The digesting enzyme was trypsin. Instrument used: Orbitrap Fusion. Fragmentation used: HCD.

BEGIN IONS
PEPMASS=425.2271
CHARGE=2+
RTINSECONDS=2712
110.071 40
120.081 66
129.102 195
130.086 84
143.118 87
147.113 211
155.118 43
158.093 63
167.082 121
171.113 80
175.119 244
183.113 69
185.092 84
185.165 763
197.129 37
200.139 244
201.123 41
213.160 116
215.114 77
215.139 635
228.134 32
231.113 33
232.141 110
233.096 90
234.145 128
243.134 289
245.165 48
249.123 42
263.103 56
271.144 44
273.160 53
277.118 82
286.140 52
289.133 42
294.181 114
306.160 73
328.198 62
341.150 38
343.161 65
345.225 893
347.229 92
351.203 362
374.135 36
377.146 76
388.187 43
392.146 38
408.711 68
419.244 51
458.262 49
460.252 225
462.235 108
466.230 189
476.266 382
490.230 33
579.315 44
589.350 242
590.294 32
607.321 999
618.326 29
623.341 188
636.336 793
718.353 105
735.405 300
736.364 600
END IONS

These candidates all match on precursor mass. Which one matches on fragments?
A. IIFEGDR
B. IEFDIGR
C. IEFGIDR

It is B, IEFDIGR. Count of matched b and y ions: 2 for A, 7 for B and 5 for C.

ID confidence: confident
Assignments:
mz,ion
175.119,y1 +R
232.141,y2 +G
345.225,y3 +I
460.252,y4 +D
607.321,y5 +F
736.364,y6 +E
243.134,b2 +IE
158.093,y1-17
215.114,y2-17
328.198,y3-17
590.294,y5-17
718.353,y6-18
215.139,a2
143.118,int(IG-28)
171.113,int(IG)
249.123,int(EF-28)
263.103,int(FD)
277.118,int(EF)
286.140,int(DIG)
374.135,int(EFD-18)
392.146,int(EFD)
120.081,imm(F)